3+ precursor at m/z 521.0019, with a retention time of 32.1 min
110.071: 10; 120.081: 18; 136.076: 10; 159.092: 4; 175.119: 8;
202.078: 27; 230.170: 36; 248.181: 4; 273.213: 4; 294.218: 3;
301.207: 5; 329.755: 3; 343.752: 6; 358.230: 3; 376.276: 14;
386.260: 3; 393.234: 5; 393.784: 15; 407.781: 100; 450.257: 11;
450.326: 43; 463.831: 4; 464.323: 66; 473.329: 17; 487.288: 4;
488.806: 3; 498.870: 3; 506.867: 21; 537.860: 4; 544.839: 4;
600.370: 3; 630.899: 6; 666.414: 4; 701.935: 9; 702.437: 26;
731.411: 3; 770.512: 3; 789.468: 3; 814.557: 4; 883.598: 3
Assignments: y1 +K(tmt) at 376.28 | y2 +P at 473.33 | y5 2+ +IMK(tmt) at 537.86 | y6 2+ +W at 630.90 | b1 +(tmt)-A at 301.21 | b2 +W at 487.29 | b3 +I at 600.37 | b4 +M at 731.41 | b5 2+ +K(tmt) at 544.84 | a1 at 273.21 | imm W at 159.09 | intact tag at 230.17
Best hit: (tmt)-AWIMK(tmt)PK(tmt) (confidence 0.90)
Neutral mass: 1559.984 Da
Residues whose order the peaks leave open: none

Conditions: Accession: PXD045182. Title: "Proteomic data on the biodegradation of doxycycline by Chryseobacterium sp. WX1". Sample source (organism): Chryseobacterium sp. P567. The sample: strain: WX1; material: cells; time: 24 h; medium: doxycycline degradation medium. Protease used: trypsin. Measured on Orbitrap Exploris 480 (HCD).